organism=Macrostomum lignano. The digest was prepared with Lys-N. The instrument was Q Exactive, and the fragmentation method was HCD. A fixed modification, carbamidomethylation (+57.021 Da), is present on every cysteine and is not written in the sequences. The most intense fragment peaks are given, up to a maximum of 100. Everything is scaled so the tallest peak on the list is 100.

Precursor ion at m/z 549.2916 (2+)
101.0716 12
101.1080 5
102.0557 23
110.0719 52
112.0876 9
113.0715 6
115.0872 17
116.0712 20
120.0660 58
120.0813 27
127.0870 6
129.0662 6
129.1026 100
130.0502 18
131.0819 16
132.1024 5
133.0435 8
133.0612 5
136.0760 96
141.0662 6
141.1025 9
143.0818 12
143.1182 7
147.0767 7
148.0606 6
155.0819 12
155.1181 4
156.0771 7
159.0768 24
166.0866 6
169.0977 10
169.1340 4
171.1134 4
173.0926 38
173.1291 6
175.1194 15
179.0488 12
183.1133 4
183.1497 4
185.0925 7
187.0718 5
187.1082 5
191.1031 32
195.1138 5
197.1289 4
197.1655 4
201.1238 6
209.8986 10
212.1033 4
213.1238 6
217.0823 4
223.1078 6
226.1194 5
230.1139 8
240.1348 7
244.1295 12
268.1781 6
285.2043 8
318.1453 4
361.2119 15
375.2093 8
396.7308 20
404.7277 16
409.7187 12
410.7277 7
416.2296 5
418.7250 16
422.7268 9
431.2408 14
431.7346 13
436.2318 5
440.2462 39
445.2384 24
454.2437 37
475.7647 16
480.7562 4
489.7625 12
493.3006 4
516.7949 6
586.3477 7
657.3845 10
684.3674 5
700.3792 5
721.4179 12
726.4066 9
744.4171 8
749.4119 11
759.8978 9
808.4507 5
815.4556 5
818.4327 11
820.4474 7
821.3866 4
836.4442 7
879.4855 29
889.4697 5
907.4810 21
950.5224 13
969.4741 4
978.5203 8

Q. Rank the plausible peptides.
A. KRFPGYSAAT (very strong)

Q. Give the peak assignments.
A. {"a1": 101.11, "y1-18": 102.06, "imm. R-17": 112.09, "y1": 120.07, "imm. F": 120.08, "imm. Y": 136.08, "y2-18": 173.09, "y2": 191.10, "int(SAA-18)": 212.10, "int(SAA)": 230.11, "y3-18": 244.13, "b2-17": 268.18, "b2": 285.20, "int(PGY)": 318.15, "b6(2+)": 375.21, "b7-18(2+)": 409.72, "b7(2+)": 418.73, "b8-18(2+)": 445.24, "b8(2+)": 454.24, "b9-18(2+)": 480.76, "b9(2+)": 489.76, "b5": 586.35, "a6": 721.42, "b6": 749.41, "a7": 808.45, "b7-18": 818.43, "b7": 836.44, "a8": 879.49, "b8-18": 889.47, "b8": 907.48, "a9": 950.52, "y9": 969.47, "b9": 978.52}

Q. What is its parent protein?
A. Large ribosomal subunit protein uL18 (A0A1I8HZ64), residues 178 to 187 (other genes whose proteins hold it: 4).